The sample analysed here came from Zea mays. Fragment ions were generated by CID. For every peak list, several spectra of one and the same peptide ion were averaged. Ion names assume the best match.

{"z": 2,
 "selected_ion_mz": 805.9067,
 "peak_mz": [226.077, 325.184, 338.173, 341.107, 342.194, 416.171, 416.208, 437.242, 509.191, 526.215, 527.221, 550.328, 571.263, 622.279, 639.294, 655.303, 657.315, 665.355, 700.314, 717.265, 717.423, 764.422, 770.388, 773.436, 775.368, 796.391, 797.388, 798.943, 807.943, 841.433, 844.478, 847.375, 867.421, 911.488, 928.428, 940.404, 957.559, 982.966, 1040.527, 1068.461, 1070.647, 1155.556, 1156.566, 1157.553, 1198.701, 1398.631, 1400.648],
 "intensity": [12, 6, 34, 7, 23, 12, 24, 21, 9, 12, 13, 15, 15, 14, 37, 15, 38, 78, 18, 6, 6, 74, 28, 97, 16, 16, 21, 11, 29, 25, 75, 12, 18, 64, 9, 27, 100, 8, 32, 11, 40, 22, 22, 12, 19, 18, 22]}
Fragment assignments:
  338.173 y2 +YR
  437.242 y3 +V
  550.328 y4 +L
  665.355 y5 +D
  764.422 y6 +V
  911.488 y7 +F
  1040.527 y8 +E
  1155.556 y9 +D
  1398.631 y11 +EN
  342.194 b3 +LVE
  571.263 b5 +ND
  700.314 b6 +E
  847.375 b7 +F
  928.428 b8-H2O
  797.388 precursor-NH3^2
  1156.566 y9 13C
  1157.553 y9 13C2
Best match: LVENDEFVDLVYR (99%)
Monoisotopic mass: 1609.7988 Da; Backbone bonds with an ion: 10 of 12; Order taken from the database: L1-V2, Y12-R13